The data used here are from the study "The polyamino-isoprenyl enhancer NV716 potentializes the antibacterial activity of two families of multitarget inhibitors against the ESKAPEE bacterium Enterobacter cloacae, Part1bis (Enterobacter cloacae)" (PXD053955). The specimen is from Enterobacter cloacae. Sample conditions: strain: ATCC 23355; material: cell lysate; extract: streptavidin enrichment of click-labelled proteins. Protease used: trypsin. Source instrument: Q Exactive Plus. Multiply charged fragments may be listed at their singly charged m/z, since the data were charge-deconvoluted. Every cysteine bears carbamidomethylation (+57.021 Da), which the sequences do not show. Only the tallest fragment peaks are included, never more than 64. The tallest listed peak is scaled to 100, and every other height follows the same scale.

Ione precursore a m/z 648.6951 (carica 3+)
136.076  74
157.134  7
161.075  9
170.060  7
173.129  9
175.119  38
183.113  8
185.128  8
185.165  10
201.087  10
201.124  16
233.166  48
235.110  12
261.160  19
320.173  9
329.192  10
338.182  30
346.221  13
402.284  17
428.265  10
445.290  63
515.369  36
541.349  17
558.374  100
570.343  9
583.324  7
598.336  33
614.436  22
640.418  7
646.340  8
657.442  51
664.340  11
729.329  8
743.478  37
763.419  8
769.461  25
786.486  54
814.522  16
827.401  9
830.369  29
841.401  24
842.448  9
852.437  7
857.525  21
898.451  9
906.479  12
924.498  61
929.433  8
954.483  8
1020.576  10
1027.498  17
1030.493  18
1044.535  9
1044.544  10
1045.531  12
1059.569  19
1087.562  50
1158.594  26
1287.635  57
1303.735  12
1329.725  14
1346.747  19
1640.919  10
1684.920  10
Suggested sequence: none found